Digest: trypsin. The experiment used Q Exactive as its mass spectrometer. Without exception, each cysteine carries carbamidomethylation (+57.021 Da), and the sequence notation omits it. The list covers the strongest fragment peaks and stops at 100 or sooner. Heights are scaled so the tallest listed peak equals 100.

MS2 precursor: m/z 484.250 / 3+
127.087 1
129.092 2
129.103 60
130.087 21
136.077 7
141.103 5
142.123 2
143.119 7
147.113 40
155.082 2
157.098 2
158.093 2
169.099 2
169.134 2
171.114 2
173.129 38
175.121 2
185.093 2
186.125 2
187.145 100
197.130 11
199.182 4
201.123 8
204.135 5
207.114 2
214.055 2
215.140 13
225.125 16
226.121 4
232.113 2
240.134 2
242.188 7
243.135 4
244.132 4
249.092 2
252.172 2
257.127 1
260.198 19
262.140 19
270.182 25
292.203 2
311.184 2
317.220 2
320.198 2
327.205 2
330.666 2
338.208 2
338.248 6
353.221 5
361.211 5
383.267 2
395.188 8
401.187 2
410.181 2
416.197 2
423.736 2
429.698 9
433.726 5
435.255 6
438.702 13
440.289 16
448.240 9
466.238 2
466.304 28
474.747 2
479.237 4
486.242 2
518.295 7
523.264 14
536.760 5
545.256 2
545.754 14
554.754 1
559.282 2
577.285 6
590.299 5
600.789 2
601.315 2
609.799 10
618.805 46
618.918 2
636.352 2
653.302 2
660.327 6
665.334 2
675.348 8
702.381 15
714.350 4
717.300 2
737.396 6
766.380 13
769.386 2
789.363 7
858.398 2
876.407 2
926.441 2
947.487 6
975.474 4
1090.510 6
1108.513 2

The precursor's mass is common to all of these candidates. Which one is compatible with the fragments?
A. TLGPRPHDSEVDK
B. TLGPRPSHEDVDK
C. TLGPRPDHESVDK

Candidate C.

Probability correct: 99%
Peak assignments: 129.103 is y1-H2O, 130.087 is y1-NH3, 147.113 is y1, 187.145 is a2, 197.130 is b2-H2O, 215.140 is b2, 244.132 is y2-H2O, 262.140 is y2, 311.184 is int. GPR, 361.211 is y3, 448.240 is y4, 536.760 is b10-H2O^2, 559.282 is y5-H2O, 577.285 is y5, 590.299 is y10^2, 609.799 is y11-H2O^2, 618.805 is y11^2, 675.348 is y12^2, 714.350 is y6, 737.396 is b7